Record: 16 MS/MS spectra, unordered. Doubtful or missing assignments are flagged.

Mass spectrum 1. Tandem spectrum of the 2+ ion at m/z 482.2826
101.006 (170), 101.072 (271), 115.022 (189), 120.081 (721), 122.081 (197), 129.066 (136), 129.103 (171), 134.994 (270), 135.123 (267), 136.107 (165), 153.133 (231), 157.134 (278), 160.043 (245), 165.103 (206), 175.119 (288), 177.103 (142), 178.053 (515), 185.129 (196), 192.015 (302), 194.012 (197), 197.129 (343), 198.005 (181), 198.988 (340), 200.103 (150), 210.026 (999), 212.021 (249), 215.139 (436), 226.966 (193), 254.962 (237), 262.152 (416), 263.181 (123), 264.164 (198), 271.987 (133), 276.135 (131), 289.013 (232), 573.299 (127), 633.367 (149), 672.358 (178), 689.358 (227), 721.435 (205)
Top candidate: ELAQQIQK(+6.02)
Probability correct: 60%
Next best: -
Observed mass: 962.551 Da
Labelled peaks: 153.133: y1, 721.435: y6, 135.123: y1-H2O, 136.107: y1-NH3, 263.181: y2-H2O, 264.164: y2-NH3, 633.367: y5-NH3, 215.139: a2, 101.072: imm Q

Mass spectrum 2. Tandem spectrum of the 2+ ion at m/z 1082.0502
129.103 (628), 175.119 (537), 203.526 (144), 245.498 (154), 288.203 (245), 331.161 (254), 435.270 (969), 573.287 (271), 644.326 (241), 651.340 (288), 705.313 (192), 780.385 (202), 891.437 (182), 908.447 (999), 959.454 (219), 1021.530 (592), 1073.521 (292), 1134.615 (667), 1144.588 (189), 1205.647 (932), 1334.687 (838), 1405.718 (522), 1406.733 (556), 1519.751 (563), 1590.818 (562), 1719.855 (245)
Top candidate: KSDLEANAEALIQETDFLR
Probability correct: 75%
Next best: -
Observed mass: 2162.086 Da
Labelled peaks: 175.119: y1, 288.203: y2, 435.270: y3, 651.340: y5, 780.385: y6, 908.447: y7, 1021.530: y8, 1134.615: y9, 1205.647: y10, 1334.687: y11, 1405.718: y12, 1590.818: y14, 1719.855: y15, 331.161: b3, 573.287: b5, 644.326: b6, 1073.521: p-NH3^2, 1406.733: y12 13C

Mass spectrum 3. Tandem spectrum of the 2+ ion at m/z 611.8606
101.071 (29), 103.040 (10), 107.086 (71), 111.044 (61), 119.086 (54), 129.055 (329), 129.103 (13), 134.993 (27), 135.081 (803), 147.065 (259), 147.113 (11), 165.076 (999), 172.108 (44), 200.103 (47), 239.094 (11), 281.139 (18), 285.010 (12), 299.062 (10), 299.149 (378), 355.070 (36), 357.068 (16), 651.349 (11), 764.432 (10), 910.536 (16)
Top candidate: (+57.02)-AAITVEHLAIK
Probability correct: 35%
Next best: -
Observed mass: 1221.707 Da
Labelled peaks: 147.113: y1, 910.536: y8, 200.103: b2, 129.103: y1-H2O, 101.071: a1, 172.108: a2

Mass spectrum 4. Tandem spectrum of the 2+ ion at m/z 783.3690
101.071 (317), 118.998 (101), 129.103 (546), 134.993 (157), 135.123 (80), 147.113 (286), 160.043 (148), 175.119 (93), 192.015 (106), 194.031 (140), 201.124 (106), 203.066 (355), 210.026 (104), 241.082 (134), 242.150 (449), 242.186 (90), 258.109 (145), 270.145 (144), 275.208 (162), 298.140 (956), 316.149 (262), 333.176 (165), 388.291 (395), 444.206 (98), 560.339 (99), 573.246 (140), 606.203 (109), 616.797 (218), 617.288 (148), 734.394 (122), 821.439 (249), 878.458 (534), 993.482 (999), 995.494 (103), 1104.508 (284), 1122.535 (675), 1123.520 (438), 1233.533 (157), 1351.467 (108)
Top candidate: DSLQEN(+0.98)GSSSGDLKK
Probability correct: 90%
Next best: -
Modified residues: deamidation on N6; Formula: C62H104N18O29; Intensity explained: 77%; Bond coverage: 11 of 14; Observed mass: 1564.723 Da
Labelled peaks: 147.113: y1, 275.208: y2, 388.291: y3, 560.339: y5, 734.394: y7, 821.439: y8, 878.458: y9, 993.482: y10, 1122.535: y11, 203.066: b2, 316.149: b3, 444.206: b4, 573.246: b5, 129.103: y1-H2O, 1104.508: y11-H2O, 616.797: y12-H2O^2, 617.288: y12-NH3^2, 298.140: b3-H2O, 201.124: int SL, 242.150: int LQ, 242.186: int LK, 258.109: int QE, 101.071: imm Q

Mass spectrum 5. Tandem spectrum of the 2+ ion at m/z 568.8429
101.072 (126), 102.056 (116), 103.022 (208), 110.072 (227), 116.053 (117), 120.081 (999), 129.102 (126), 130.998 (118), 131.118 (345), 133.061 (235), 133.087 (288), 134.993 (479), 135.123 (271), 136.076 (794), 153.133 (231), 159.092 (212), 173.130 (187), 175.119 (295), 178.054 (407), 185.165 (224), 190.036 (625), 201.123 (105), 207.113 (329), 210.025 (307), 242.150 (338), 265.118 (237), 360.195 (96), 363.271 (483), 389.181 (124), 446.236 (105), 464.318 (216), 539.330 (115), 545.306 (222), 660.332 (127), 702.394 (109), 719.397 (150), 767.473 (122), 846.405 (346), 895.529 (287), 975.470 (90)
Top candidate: LQQGFVTPLK(+6.02)
Probability correct: 99%
Next best: -
Modified residues: a heavy SILAC label on K10; Formula: C47[13C]6H87N13O14; Intensity explained: 29%; Bond coverage: 5 of 9; Observed mass: 1135.671 Da
Labelled peaks: 153.133: y1, 363.271: y3, 464.318: y4, 767.473: y7, 895.529: y8, 242.150: b2, 135.123: y1-H2O, 101.072: imm Q, 120.081: imm F

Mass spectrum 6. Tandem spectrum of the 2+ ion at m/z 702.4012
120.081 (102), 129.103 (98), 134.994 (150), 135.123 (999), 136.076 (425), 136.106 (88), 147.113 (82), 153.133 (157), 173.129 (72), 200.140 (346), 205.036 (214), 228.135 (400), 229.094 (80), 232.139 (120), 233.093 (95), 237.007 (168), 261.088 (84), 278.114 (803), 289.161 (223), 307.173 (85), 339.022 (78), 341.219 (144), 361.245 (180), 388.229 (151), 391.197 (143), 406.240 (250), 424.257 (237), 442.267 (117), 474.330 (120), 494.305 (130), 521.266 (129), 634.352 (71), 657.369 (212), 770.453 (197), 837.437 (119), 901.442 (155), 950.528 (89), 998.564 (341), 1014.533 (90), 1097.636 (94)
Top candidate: GDK(+6.02)VDILYNNIK(+6.02)
Probability correct: 99%
Next best: -
Modified residues: a heavy SILAC label on K3 and a heavy SILAC label on K12; Formula: C50[13C]12H102N16O20; Intensity explained: 47%; Bond coverage: 7 of 11; Observed mass: 1402.788 Da
Labelled peaks: 153.133: y1, 494.305: y4, 657.369: y5, 770.453: y6, 998.564: y8, 1097.636: y9, 307.173: b3, 406.240: b4, 521.266: b5, 634.352: b6, 135.123: y1-H2O, 136.106: y1-NH3, 289.161: b3-H2O, 388.229: b4-H2O, 391.197: int LYN, 136.076: imm Y

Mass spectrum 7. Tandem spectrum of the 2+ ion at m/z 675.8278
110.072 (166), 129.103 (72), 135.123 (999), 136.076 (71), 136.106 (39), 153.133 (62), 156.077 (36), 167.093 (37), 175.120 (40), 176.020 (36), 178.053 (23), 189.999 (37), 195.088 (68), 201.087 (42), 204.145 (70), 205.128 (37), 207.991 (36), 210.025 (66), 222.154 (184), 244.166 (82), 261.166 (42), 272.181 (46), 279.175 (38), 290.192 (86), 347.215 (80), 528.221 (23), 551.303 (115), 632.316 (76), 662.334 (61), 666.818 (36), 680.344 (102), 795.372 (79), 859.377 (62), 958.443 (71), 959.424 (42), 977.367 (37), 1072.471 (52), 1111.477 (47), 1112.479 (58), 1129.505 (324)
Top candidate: SK(+6.02)GNYDEGFGHK(+6.02)
Probability correct: 99%
Next best: -
Modified residues: a heavy SILAC label on K2 and a heavy SILAC label on K12; Formula: C46[13C]12H83N17O20; Intensity explained: 83%; Bond coverage: 10 of 11; Observed mass: 1349.641 Da
Labelled peaks: 153.133: y1, 290.192: y2, 347.215: y3, 551.303: y5, 680.344: y6, 795.372: y7, 958.443: y8, 1072.471: y9, 1129.505: y10, 632.316: y11^2, 222.154: b2, 279.175: b3, 135.123: y1-H2O, 136.106: y1-NH3, 272.181: y2-H2O, 662.334: y6-H2O, 1111.477: y10-H2O, 1112.479: y10-NH3, 204.145: b2-H2O, 205.128: b2-NH3, 261.166: b3-H2O, 666.818: p-H2O^2, 167.093: int GH-CO, 195.088: int GH, 110.072: imm H, 136.076: imm Y

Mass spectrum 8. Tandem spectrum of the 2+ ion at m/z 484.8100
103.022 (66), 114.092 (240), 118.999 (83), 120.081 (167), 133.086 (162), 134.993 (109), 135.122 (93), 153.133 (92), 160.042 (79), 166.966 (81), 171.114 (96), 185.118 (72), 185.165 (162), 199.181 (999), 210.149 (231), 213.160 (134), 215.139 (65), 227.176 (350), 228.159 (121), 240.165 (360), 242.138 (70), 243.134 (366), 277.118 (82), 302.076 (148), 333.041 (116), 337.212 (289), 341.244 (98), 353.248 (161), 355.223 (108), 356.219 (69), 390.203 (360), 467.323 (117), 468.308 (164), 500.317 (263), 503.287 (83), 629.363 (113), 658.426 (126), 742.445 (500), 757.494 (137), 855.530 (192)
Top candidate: IILEFLSK(+6.02)
Probability correct: 99%
Next best: -
Modified residues: a heavy SILAC label on K8; Formula: C41[13C]6H79N9O12; Intensity explained: 59%; Bond coverage: 7 of 7; Observed mass: 967.605 Da
Labelled peaks: 153.133: y1, 240.165: y2, 353.248: y3, 500.317: y4, 629.363: y5, 742.445: y6, 855.530: y7, 227.176: b2, 135.122: y1-H2O, 199.181: a2, 215.139: int LE-CO, 243.134: int LE, 277.118: int EF, 356.219: int ILE, 390.203: int LEF, 503.287: int ILEF, 120.081: imm F

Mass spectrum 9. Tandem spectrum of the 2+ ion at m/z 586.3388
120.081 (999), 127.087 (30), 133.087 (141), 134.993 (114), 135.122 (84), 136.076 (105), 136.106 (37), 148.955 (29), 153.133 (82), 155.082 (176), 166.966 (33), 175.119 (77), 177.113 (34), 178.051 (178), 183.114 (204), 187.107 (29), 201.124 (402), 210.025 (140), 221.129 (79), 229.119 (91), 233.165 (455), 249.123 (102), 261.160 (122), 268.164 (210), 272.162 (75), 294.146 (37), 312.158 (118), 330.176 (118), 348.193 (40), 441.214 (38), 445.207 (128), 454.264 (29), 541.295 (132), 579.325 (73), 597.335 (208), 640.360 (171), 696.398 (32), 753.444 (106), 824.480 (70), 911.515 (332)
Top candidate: FLSAIVSSVDK(+6.02)
Probability correct: 99%
Next best: -
Modified residues: a heavy SILAC label on K11; Formula: C47[13C]6H88N12O17; Intensity explained: 65%; Bond coverage: 8 of 10; Observed mass: 1170.663 Da
Labelled peaks: 153.133: y1, 268.164: y2, 454.264: y4, 541.295: y5, 640.360: y6, 753.444: y7, 824.480: y8, 911.515: y9, 261.160: b2, 348.193: b3, 135.122: y1-H2O, 136.106: y1-NH3, 330.176: b3-H2O, 233.165: a2, 183.114: int LS-H2O, 187.107: int VS, 201.124: int LS, 272.162: int LSA, 120.081: imm F

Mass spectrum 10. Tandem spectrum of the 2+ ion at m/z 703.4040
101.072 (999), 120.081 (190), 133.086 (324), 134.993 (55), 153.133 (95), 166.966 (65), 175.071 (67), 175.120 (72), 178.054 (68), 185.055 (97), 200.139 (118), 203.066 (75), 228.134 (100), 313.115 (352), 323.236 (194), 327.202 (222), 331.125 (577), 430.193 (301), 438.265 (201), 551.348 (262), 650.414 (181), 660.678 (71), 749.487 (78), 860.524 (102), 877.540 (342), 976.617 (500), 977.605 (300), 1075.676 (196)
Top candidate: DSQVVQVVLDGLK(+6.02)
Probability correct: 99%
Next best: -
Modified residues: a heavy SILAC label on K13; Formula: C55[13C]6H106N16O21; Intensity explained: 82%; Bond coverage: 10 of 12; Observed mass: 1404.793 Da
Labelled peaks: 153.133: y1, 323.236: y3, 438.265: y4, 551.348: y5, 650.414: y6, 749.487: y7, 877.540: y8, 976.617: y9, 1075.676: y10, 203.066: b2, 331.125: b3, 430.193: b4, 860.524: y8-NH3, 185.055: b2-H2O, 313.115: b3-H2O, 175.071: a2, 200.139: int QV-CO, 228.134: int QV, 327.202: int QVV, 101.072: imm Q

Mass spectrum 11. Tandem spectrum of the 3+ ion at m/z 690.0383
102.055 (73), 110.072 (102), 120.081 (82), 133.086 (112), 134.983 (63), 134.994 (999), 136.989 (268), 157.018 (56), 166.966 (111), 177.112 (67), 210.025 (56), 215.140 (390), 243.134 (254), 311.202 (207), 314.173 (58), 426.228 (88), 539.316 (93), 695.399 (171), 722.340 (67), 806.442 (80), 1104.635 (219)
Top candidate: LEAELAAHEPAIQGVLDTGK(+6.02)
Probability correct: 90%
Next best: -
Modified residues: a heavy SILAC label on K20; Formula: C84[13C]6H148N24O31; Intensity explained: 48%; Bond coverage: 7 of 19; Observed mass: 2067.093 Da
Labelled peaks: 311.202: y3, 426.228: y4, 539.316: y5, 695.399: y7, 1104.635: y11, 243.134: b2, 314.173: b3, 806.442: y8-NH3, 215.140: a2, 102.055: imm E, 110.072: imm H

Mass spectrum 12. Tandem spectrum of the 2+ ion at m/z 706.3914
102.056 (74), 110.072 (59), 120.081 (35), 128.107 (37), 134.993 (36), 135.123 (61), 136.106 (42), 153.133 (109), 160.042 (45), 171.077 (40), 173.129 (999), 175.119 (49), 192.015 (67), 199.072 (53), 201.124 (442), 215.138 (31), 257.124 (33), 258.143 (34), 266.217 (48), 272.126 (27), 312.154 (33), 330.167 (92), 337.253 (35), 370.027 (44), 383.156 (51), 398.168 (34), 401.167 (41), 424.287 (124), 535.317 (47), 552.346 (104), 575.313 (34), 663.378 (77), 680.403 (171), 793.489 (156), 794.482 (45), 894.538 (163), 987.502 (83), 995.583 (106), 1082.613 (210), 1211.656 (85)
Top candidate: SLESTTLQQSALK(+6.02)
Probability correct: 99%
Next best: -
Modified residues: a heavy SILAC label on K13; Formula: C53[13C]6H104N16O23; Intensity explained: 80%; Bond coverage: 11 of 12; Observed mass: 1410.768 Da
Labelled peaks: 153.133: y1, 266.217: y2, 337.253: y3, 424.287: y4, 552.346: y5, 680.403: y6, 793.489: y7, 894.538: y8, 995.583: y9, 1082.613: y10, 1211.656: y11, 201.124: b2, 330.167: b3, 135.123: y1-H2O, 136.106: y1-NH3, 535.317: y5-NH3, 663.378: y6-NH3, 312.154: b3-H2O, 173.129: a2, 215.138: int TL, 257.124: int QQ, 102.056: imm E

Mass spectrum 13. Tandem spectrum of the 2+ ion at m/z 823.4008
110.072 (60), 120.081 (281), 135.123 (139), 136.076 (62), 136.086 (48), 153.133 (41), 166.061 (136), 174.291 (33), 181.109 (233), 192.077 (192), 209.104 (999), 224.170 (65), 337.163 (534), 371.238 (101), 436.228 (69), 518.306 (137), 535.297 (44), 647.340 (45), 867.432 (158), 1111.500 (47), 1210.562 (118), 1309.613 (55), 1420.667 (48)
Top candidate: AHQVVEDGYEFFAK(+6.02)
Probability correct: 99%
Next best: -
Modified residues: a heavy SILAC label on K14; Formula: C70[13C]6H106N18O23; Intensity explained: 86%; Bond coverage: 9 of 13; Observed mass: 1644.787 Da
Labelled peaks: 153.133: y1, 224.170: y2, 371.238: y3, 518.306: y4, 867.432: y7, 1111.500: y9, 1210.562: y10, 209.104: b2, 337.163: b3, 436.228: b4, 535.297: b5, 135.123: y1-H2O, 1420.667: y12-NH3, 181.109: a2, 110.072: imm H, 120.081: imm F, 136.076: imm Y

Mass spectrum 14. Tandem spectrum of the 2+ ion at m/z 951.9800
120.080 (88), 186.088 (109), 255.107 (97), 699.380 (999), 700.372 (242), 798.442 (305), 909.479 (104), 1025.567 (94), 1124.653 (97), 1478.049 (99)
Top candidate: NASTFEEVVQVPSAYQK(+6.02)
Probability correct: 90%
Next best: -
Modified residues: a heavy SILAC label on K17; Formula: C78[13C]6H129N21O29; Intensity explained: 85%; Bond coverage: 5 of 16; Observed mass: 1901.945 Da
Labelled peaks: 699.380: y6, 798.442: y7, 1025.567: y9, 1124.653: y10, 186.088: b2, 909.479: y8-NH3, 255.107: b3-H2O, 120.080: imm F

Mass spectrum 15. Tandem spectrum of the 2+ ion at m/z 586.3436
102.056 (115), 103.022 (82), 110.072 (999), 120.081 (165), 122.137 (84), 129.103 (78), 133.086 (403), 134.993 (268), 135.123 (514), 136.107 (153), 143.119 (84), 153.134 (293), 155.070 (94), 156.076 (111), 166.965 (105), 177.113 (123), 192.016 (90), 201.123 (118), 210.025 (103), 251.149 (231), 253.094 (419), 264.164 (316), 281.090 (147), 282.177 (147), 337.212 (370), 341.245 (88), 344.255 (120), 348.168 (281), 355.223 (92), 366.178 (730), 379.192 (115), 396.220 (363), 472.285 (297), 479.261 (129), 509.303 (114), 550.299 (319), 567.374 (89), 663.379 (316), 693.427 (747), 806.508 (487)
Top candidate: IDHLALLNEK(+6.02)
Probability correct: 99%
Next best: -
Modified residues: a heavy SILAC label on K10; Formula: C46[13C]6H88N14O16; Intensity explained: 73%; Bond coverage: 8 of 9; Observed mass: 1170.673 Da
Labelled peaks: 153.134: y1, 282.177: y2, 396.220: y3, 509.303: y4, 693.427: y6, 806.508: y7, 472.285: y8^2, 366.178: b3, 479.261: b4, 550.299: b5, 663.379: b6, 135.123: y1-H2O, 136.107: y1-NH3, 264.164: y2-H2O, 379.192: y3-NH3, 348.168: b3-H2O, 201.123: a2, 251.149: int HL, 253.094: int DH, 102.056: imm E, 110.072: imm H

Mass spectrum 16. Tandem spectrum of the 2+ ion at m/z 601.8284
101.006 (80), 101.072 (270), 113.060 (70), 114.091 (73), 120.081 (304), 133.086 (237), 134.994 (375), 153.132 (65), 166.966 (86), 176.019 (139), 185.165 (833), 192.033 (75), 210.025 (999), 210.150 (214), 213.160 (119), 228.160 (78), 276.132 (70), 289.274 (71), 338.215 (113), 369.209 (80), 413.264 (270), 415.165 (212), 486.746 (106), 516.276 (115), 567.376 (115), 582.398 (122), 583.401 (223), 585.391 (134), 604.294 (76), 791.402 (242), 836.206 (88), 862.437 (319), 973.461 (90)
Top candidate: LVQAFQFTDK(+6.02)
Probability correct: 99%
Next best: -
Modified residues: a heavy SILAC label on K10; Formula: C50[13C]6H85N13O16; Intensity explained: 39%; Bond coverage: 6 of 9; Observed mass: 1201.642 Da
Labelled peaks: 153.132: y1, 369.209: y3, 516.276: y4, 791.402: y6, 862.437: y7, 213.160: b2, 973.461: y8-NH3, 486.746: y8-H2O^2, 185.165: a2, 101.072: imm Q, 120.081: imm F

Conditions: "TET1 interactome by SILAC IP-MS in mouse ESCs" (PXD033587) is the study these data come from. Taxon: Mus musculus. The study asks whether TET1 has catalytic activity-independent functions at bivalent genes in mouse embryonic stem cells by mapping its protein interactome. FLAG-tagged TET1 immunoprecipitates were compared with empty-vector immunoprecipitates by SILAC, in two label-swapped biological replicates. The sample: material: embryonic stem cells; silac mix: Tet1 FLAG IP (light) vs empty vector IP (heavy). The digestion used trypsin. Instrument: LTQ Orbitrap Velos (fragmentation by HCD).